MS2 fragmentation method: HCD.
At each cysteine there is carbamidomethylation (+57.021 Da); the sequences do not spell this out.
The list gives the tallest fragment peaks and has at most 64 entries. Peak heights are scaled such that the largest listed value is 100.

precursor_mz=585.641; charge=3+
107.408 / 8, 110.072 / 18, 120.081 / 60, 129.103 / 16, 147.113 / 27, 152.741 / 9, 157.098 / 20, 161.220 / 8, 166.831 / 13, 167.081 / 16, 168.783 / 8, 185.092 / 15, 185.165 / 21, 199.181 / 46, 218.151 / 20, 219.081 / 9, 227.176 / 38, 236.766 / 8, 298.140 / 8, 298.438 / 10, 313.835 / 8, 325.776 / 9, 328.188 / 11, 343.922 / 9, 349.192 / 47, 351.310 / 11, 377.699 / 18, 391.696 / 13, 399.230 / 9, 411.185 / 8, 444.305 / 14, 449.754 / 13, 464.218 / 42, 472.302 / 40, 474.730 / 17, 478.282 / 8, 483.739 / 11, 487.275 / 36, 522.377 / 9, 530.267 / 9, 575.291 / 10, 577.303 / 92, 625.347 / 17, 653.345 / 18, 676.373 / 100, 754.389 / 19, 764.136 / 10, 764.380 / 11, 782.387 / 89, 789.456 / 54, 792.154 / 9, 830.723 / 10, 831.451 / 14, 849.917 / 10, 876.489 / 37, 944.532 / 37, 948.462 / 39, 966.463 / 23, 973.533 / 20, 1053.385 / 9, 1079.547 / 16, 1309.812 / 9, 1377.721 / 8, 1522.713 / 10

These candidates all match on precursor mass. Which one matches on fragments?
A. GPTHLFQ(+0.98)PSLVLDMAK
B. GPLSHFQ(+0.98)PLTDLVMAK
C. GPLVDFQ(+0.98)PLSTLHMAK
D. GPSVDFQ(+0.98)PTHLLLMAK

Best fit: A

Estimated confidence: 0.99
Ions assigned: 110.072 -> H immonium, 120.081 -> F immonium, 129.103 -> y1-H2O, 147.113 -> y1, 157.098 -> internal PS-CO, 167.081 -> internal PS-H2O, 185.092 -> internal PS, 218.151 -> y2, 328.188 -> internal VLD, 349.192 -> y3, 391.696 -> b7^2+, 464.218 -> y4, 474.730 -> b9-H2O^2+, 483.739 -> b9^2+, 487.275 -> y9^2+, 577.303 -> y5, 625.347 -> a6, 653.345 -> b6, 676.373 -> y6, 754.389 -> a7, 764.380 -> b7-H2O, 782.387 -> b7, 789.456 -> y7, 876.489 -> y8, 948.462 -> b9-H2O, 966.463 -> b9, 973.533 -> y9, 1079.547 -> b10